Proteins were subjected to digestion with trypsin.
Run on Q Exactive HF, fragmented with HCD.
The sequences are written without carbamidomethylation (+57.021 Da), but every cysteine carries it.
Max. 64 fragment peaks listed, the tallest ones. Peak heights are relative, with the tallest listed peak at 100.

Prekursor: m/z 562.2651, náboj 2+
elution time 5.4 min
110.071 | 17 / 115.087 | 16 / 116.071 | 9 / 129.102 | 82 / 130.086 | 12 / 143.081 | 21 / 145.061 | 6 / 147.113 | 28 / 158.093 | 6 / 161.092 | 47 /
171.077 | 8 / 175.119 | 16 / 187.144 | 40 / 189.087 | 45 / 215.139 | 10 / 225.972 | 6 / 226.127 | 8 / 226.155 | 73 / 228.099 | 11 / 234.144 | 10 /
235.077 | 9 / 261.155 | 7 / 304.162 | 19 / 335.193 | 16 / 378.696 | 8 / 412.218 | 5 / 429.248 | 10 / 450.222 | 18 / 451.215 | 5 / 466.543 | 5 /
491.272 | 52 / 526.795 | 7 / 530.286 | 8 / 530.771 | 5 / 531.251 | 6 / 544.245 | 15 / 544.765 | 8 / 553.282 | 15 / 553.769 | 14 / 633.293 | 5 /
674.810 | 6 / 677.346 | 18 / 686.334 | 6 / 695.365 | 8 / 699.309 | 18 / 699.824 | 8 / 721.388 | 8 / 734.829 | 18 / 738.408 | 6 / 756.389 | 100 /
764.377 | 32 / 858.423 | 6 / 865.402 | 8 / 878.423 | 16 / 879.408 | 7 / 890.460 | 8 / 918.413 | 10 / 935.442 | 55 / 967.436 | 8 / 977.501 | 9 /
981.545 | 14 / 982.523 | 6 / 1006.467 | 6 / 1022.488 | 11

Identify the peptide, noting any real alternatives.
TSGNSNIDTSK, very strong, 99%

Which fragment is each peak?
- y1-H2O, 129.102
- y1-NH3, 130.086
- y1, 147.113
- a2, 161.092
- b2-H2O, 171.077
- b2, 189.087
- b3-H2O, 228.099
- y2, 234.144
- y3, 335.193
- y4, 450.222
- y6, 677.346
- y7, 764.377
- y8, 878.423
- y9-NH3, 918.413
- y9, 935.442

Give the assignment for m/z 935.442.
m/z 935.442 corresponds to y9, i.e. the last 9 residues (GNSNIDTSK), charge 1+.